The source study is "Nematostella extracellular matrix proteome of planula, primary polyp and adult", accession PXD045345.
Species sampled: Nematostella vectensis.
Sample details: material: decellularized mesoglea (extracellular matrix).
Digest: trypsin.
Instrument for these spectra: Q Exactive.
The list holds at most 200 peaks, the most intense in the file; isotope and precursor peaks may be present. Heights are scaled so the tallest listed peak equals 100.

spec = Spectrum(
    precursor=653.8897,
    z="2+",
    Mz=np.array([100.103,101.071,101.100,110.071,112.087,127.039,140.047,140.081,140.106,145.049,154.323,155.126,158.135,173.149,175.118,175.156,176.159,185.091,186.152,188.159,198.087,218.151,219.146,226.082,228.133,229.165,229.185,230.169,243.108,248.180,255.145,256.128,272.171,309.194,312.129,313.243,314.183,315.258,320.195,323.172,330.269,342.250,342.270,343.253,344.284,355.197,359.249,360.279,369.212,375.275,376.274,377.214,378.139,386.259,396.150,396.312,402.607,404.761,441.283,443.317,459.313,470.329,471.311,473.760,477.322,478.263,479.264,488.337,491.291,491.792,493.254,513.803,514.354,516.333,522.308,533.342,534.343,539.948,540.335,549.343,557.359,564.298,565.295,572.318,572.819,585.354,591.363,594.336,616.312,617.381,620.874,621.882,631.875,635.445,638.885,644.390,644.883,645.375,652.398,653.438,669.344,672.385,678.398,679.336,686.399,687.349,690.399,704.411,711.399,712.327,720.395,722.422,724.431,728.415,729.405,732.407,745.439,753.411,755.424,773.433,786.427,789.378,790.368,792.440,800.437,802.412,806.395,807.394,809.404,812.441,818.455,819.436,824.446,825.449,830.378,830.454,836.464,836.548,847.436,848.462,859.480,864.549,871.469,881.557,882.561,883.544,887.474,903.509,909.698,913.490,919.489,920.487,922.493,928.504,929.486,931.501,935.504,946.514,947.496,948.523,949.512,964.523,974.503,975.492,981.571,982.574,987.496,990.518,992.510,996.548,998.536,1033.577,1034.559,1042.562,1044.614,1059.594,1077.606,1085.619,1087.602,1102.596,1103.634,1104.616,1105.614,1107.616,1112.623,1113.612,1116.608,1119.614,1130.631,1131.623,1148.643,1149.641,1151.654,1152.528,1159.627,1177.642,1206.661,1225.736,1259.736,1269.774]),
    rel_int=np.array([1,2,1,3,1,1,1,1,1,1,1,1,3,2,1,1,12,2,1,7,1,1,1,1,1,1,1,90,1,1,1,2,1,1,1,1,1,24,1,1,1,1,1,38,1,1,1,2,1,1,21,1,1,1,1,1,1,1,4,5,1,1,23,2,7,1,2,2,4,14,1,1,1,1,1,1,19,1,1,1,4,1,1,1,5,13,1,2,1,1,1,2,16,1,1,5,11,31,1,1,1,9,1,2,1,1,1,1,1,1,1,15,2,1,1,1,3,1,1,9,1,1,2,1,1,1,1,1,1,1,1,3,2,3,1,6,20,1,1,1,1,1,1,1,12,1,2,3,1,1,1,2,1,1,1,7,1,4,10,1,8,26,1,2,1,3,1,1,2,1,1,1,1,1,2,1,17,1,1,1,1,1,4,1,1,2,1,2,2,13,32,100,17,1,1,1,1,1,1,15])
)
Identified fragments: tag ion (230.17), b1 (343.25), precursor-NH3++ (645.38), y7 (964.52), a1 (315.26), b2 (471.31), y1 (376.27), y6 (836.46), y3 (534.34), y5 (722.42), b3 (585.35), precursor-H2O++ (644.88), y7-NH3 (947.50), b4 (672.39), b5 (773.43), y2 (477.32), b7 (931.50), b6 (830.45), a4 (644.39), a2 (443.32), a3 (557.36), y7-H2O (946.51), a5 (745.44), a7 (903.51), y6-NH3 (819.44), y7-H2O++ (473.76), imm(Q) (101.07), b5-H2O (755.42), y5-H2O (704.41), internal QN (243.11), y6-H2O (818.46), y2-H2O (459.31), b7-H2O (913.49), y4-H2O (617.38), b6-H2O (812.44), y3-H2O (516.33), y1-NH3 (359.25), y4-H2O++ (309.19)
Possible peptides:
* (+229.16)-LQNSTGTK(+229.16) | 99%
Mods: a TMT 6/10/11-plex tag on the N-terminus and a TMT 6/10/11-plex tag on K8 | Molecular formula: C50[13C]8H101N13[15N]2O18 | Theoretical neutral mass: 1305.7658 Da | Share of listed intensity explained: 50% | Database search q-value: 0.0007 | From protein: K Homology domain-containing protein (NEMVEDRAFT_v1g96060, A7RWI4) | Position in protein: 80-87 | Taxon: Nematostella vectensis | Order not shown by the fragments: none